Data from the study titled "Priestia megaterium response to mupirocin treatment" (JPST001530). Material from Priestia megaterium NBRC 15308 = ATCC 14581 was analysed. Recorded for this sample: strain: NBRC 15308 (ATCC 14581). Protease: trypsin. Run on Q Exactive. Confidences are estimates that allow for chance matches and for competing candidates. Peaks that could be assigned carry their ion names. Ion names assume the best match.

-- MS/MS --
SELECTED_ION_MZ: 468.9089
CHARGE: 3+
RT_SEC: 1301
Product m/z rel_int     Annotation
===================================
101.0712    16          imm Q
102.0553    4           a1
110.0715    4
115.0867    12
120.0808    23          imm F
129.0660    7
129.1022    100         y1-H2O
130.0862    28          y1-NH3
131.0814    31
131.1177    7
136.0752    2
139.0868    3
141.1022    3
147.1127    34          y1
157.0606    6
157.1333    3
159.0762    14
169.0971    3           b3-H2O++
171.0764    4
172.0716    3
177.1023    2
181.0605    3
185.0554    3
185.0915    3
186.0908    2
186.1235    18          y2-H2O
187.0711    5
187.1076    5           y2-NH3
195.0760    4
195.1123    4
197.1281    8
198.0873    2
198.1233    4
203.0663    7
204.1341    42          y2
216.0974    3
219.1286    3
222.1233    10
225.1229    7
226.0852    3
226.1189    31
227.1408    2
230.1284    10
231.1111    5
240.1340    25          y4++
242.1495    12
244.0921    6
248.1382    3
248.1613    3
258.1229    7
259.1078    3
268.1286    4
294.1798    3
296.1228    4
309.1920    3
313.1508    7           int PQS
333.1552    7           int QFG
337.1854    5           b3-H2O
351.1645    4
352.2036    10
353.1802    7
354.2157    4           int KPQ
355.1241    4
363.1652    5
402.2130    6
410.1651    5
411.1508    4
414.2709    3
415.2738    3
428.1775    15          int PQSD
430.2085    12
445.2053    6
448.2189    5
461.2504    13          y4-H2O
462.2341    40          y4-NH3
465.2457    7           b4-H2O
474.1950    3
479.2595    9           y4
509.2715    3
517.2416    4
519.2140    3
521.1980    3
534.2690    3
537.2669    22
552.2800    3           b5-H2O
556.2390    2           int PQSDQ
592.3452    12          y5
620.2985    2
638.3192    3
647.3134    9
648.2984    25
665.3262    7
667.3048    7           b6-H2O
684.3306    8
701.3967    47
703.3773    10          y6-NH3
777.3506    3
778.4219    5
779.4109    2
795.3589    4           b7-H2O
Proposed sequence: EKPQSDQLQFGK [0.90]
Mods: none
Chemical formula: C61H97N17O21
Bond coverage: 4 of 11
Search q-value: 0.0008
From protein: Branched-chain-amino-acid aminotransferase (ilvE, A0A0B6AH93)
Residues: 16-27
Taxon: Priestia megaterium
Neutral mass: 1403.705 Da
Residues the ladder does not order: E1-Q7, Q9-F10